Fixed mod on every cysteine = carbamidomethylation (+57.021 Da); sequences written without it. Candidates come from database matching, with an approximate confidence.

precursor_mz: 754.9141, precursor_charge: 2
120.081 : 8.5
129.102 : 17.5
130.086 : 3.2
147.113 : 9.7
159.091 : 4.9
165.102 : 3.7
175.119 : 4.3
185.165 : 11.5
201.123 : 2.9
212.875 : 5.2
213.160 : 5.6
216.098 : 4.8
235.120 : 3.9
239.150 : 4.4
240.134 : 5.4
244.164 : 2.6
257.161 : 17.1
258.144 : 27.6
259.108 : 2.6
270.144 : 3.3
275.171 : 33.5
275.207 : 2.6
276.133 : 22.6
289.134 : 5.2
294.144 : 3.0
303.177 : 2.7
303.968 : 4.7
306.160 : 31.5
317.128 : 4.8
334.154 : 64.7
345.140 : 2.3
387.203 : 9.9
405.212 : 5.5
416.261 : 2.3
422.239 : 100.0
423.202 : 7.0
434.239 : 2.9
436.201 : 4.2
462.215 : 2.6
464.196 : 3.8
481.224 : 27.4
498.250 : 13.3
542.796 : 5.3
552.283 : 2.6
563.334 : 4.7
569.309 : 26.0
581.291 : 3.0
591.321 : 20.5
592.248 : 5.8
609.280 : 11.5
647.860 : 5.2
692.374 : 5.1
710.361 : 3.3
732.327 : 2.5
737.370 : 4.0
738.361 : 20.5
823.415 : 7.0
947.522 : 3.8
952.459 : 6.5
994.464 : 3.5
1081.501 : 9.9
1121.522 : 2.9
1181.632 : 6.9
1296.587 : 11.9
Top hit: VDIPHMDIEALKK - 90%
Calculated mass: 1507.8069 Da | Error: +4.5 ppm | Explained intensity: 11% | Cleavages seen: 7 of 12 | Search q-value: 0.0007 | Source protein: Large ribosomal subunit protein uL1 (RPL10A, P62906) | Neutral mass: 1507.814 Da | Cleavage: one end was not made by the enzyme | Residues the ladder does not order: V1-D2, M6-A10
Peak labels: 129.10 y1-H2O; 130.09 y1-NH3; 147.11 y1; 275.21 y2; 542.80 y9²⁺; 591.32 y10²⁺; 647.86 y11²⁺; 947.52 y8; 1121.52 b10; 1181.63 y10

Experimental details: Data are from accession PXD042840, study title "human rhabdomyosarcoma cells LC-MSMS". The sample was taken from Homo sapiens. Recorded for this sample: strain: RD cell line; EV-A71 strain H; material: cells; medium: DMEM with 2% FBS; treatment: EV-A71 infection + vehicle (PBS); dose: MOI 0.01; time: 24 h. Cleavage enzyme: trypsin. Fragmentation: HCD; instrument: Q Exactive HF.